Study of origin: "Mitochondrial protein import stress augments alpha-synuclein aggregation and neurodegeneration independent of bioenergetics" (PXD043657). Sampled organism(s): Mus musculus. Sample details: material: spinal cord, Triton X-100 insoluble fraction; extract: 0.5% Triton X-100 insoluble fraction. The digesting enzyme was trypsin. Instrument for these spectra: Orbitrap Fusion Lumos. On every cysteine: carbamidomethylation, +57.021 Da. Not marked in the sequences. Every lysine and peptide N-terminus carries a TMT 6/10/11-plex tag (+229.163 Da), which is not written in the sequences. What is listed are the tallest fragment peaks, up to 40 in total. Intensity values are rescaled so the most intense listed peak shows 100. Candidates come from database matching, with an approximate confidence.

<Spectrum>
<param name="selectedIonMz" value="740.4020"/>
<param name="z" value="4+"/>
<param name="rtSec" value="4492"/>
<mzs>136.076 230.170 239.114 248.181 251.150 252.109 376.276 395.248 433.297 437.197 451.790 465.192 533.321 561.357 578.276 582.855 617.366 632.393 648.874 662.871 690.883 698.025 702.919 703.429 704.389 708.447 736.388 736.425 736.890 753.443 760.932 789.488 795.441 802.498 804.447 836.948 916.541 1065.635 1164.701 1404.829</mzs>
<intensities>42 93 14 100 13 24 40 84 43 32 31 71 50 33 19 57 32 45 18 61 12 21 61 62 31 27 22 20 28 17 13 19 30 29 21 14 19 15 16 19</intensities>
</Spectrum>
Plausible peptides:
1. KSDIYVCM(ox)ISYAHNVAAQGK (near certain)
Mods: oxidation on M8 | Chemical formula: C122[13C]12H215N30[15N]3O37S2 | Explained intensity: 58% | Protein match: Rab GDP dissociation inhibitor alpha (Gdi1, P50396) | Residues: 329-348 | Order taken from the database: K1-D3, I9-H13
Explained peaks: 376.28 [y1 +K]; 433.30 [y2 +G]; 561.36 [y3 +Q]; 632.39 [y4 +A]; 703.43 [y5 +A]; 802.50 [y6 +V]; 916.54 [y7 +N]; 789.49 [b3 +KSD]; 395.25 [b3²⁺]; 451.79 [b4²⁺ +I]; 1065.64 [b5 +Y]; 533.32 [b5²⁺]; 1164.70 [b6 +V]; 582.86 [b6²⁺]; 662.87 [b7²⁺ +C]; 736.39 [b8²⁺ +M(ox)]; 252.11 [int(HN)]; 136.08 [Y immonium]; 230.17 [intact tag]; 736.89 [b8²⁺ M+1]